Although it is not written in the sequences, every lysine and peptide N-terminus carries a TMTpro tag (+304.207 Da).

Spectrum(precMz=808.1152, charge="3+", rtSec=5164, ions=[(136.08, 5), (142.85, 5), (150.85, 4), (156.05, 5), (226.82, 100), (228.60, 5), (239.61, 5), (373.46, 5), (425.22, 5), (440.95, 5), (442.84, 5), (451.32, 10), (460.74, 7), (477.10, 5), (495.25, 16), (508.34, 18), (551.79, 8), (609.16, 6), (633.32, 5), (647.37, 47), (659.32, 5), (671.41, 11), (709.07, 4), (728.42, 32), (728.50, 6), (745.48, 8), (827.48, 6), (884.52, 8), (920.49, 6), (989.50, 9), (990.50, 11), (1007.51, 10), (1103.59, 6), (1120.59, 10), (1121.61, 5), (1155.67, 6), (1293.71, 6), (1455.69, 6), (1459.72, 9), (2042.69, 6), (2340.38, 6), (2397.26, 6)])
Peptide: INDW(+15.99)ASIYGVVGVGYGK
Conf.: fair
Peak assignments: 136.08 -> imm Y, 451.32 -> y(1), 508.34 -> y(2), 647.37 -> b(3), 671.41 -> y(3), 728.42 -> y(4), 827.48 -> y(5), 884.52 -> y(6), 920.49 -> b(5), 989.50 -> b(6)-H2O, 1007.51 -> b(6), 1103.59 -> b(7)-NH3, 1120.59 -> b(7)

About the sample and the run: Cleavage enzyme: trypsin. The data come from Orbitrap Fusion Lumos.